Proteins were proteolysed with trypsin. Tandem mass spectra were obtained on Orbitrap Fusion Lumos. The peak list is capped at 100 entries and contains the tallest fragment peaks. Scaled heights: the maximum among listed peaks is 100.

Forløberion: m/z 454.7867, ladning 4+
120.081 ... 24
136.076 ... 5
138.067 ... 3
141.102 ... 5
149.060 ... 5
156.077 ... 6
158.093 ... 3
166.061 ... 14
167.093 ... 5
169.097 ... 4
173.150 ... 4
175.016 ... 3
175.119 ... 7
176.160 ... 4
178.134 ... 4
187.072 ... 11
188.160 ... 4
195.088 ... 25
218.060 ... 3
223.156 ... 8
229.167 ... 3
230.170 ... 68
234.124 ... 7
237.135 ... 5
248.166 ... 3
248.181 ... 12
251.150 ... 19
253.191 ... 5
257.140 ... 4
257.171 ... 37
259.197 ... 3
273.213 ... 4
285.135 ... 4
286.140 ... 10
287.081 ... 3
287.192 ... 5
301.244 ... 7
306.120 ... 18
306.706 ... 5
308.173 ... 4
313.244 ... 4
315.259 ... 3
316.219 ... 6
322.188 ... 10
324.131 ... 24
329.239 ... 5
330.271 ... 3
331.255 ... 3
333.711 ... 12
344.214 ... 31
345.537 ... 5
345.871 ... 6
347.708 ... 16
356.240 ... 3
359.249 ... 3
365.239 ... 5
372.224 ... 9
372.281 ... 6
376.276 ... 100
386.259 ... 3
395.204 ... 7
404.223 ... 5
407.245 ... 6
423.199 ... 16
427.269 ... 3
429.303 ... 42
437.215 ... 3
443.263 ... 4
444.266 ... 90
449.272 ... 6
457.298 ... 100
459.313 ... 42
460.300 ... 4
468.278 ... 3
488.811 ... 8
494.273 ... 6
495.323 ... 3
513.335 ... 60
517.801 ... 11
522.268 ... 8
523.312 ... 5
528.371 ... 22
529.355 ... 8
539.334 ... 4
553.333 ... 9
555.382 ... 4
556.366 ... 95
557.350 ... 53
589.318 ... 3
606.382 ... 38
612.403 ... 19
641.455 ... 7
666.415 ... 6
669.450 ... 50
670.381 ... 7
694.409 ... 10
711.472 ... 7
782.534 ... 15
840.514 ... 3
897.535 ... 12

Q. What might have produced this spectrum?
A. [TMT6plex]-GGLVLIHGEVVHK[TMT6plex] (high)

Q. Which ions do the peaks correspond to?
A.
457.298 b_3
376.276 y_1
556.366 b_4
230.170 cleaved tag
513.335 y_2
669.450 b_5
429.303 a_3
257.171 y_2++
344.214 b_2
195.088 int HG
324.131 int HGE
528.371 a_4
612.403 y_3
251.150 int IH
306.120 int HGE-H2O
423.199 int HGEV
782.534 b_6
897.535 y_6
187.072 int GE
517.801 y_7++
286.140 int GEV
553.333 b_9++
223.156 int IH-CO
488.811 b_8++
641.455 a_5
711.472 y_4
449.272 y_6++
316.219 a_2
345.871 y_7+++ isotope
167.093 int HG-CO
345.537 y_7+++
306.706 y_3++
287.192 b_1
237.135 int VH
460.300 b_7++
308.173 int IHG
840.514 y_5
356.240 y_4++
495.323 y_2-H2O
437.215 int IHGE
259.197 a_1
359.249 y_1-NH3

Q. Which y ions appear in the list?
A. y1, y2, y3, y4, y5, y6 and y7.

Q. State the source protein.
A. Phytanoyl-CoA dioxygenase domain-containing protein 1 (Phyhd1, Q9DB26), residues 235 to 247.

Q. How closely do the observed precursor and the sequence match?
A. Theory gives m/z 454.7857; the error is then +2.2 ppm.